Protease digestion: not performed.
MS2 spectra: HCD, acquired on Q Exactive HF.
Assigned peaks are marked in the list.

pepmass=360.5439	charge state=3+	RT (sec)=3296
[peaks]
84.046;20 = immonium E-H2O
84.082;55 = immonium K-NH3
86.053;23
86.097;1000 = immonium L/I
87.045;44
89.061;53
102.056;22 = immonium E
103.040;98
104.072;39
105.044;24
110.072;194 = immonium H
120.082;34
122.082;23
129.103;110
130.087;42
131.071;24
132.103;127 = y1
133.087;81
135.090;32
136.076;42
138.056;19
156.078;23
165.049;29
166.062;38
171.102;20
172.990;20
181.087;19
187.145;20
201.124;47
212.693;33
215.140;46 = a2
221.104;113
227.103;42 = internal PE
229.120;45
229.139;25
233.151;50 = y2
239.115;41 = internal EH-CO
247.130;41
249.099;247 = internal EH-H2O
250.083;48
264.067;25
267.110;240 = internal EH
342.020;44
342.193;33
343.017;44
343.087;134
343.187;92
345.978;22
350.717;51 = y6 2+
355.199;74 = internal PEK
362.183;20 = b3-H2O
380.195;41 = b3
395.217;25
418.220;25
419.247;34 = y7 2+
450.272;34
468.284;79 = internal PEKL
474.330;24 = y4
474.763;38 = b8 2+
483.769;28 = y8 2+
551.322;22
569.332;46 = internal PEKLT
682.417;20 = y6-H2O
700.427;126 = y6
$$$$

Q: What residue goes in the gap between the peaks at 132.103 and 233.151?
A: Between the peaks lies a gap of 101.048, matching threonine (T), for which the residue mass is 101.048.

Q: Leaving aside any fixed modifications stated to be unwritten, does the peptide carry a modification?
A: No reportable modification.

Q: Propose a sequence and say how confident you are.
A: LEHPEKLTL [0.99]

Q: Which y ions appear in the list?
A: y1, y2, y4, y6, y7 and y8.

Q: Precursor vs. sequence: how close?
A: From the calculated m/z, 360.5414, an error of +7.0 ppm follows.

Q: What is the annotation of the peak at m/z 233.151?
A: m/z 233.151 is identified as y2, representing the last 2 residues (TL), charge 1+.

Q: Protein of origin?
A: Hyaluronan and proteoglycan link protein 3 (HAPLN3, Q96S86), residues 271 to 279.